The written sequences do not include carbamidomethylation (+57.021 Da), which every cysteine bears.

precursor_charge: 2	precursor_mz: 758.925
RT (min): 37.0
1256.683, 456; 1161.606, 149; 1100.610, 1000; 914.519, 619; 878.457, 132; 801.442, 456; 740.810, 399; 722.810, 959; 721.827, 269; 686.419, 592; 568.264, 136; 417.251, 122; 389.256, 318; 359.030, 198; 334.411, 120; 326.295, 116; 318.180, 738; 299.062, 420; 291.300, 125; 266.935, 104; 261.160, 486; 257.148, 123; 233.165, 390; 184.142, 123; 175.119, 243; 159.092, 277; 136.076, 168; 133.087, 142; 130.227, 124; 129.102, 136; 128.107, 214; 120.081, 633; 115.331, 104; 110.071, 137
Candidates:
1) IFGVWLDGVEILR	90%
Formula: C73H113N17O18
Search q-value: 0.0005
Order not fixed by the main ion series: I1-F2, G8-L12
Ion assignments:
1256.683, 456 "y11"; 1161.606, 149 "none"; 1100.610, 1000 "y9"; 914.519, 619 "y8"; 878.457, 132 "none"; 801.442, 456 "y7"; 740.810, 399 "none"; 722.810, 959 "none"; 721.827, 269 "none"; 686.419, 592 "y6"; 568.264, 136 "none"; 417.251, 122 "b4"; 389.256, 318 "a4"; 359.030, 198 "none"; 334.411, 120 "none"; 326.295, 116 "none"; 318.180, 738 "b3"; 299.062, 420 "none"; 291.300, 125 "none"; 266.935, 104 "none"; 261.160, 486 "b2"; 257.148, 123 "none"; 233.165, 390 "a2"; 184.142, 123 "none"; 175.119, 243 "y1"; 159.092, 277 "immonium W"; 136.076, 168 "none"; 133.087, 142 "none"; 130.227, 124 "none"; 129.102, 136 "none"; 128.107, 214 "none"; 120.081, 633 "immonium F"; 115.331, 104 "none"; 110.071, 137 "none"

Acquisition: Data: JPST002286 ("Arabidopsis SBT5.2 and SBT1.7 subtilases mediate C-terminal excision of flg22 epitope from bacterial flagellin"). The study sought Arabidopsis apoplastic proteases that cleave bacterial flagellin at the C-terminus of the flg22 epitope. Proteins secreted into submerged culture medium were separated by native two-dimensional electrophoresis, active gel pieces were found with a fluorescence-quenching substrate and identified by in-gel digestion proteomics. Flagellin digests made with medium from wild-type and subtilase mutant plants were compared, and the leaf apoplast proteome was compared with the submerged culture medium proteome. The sample: organism: Arabidopsis thaliana; strain: Columbia; material: native 2D gel piece of submerged culture medium; genotype: wild type; medium: B5 liquid medium with 1% sucrose; extract: in-gel Lys-C/trypsin digest; in-gel activity: highest active spot. The peptides come from proteins digested with trypsin. Fragment spectra were generated by HCD and measured on Q Exactive.